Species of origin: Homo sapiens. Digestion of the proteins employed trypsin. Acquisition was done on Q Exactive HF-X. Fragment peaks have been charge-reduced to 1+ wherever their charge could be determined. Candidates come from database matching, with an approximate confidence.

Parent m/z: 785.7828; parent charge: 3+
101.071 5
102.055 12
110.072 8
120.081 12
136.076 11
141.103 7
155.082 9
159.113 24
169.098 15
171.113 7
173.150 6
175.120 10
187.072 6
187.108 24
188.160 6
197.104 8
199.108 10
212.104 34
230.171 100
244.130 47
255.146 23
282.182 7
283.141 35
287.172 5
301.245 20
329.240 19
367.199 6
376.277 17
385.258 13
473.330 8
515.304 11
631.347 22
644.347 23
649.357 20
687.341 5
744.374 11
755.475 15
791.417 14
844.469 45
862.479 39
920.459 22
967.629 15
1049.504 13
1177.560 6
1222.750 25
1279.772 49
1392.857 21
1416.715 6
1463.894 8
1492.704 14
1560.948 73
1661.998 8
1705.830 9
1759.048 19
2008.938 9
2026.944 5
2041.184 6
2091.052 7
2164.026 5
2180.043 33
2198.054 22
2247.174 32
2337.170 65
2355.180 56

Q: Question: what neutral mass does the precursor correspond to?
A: Result 2354.327 Da; calc: (m/z − 1.00728) × 3.

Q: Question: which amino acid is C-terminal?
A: Arginine, R.

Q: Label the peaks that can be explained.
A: 175.120 -> y1, 385.258 -> y3, 967.629 -> y6, 1222.750 -> y9, 1279.772 -> y10, 1392.857 -> y11, 1463.894 -> y12, 1560.948 -> y13, 1661.998 -> y14, 1759.048 -> y15, 2041.184 -> y19, 187.108 -> b2, 244.130 -> b3, 169.098 -> b2-H2O, 159.113 -> a2, 212.104 -> PGG internal, 282.182 -> PAL internal, 283.141 -> GAPG internal, 367.199 -> APTP internal, 101.071 -> immonium Q, 230.171 -> whole tag

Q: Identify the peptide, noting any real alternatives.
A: SVGAPGGAPTPALGPSAPQK[+229.1629]PLR
P(correct): 99%

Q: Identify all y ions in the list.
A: y1, y3, y6, y9, y10, y11, y12, y13, y14, y15 and y19.

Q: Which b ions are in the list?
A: b2 and b3.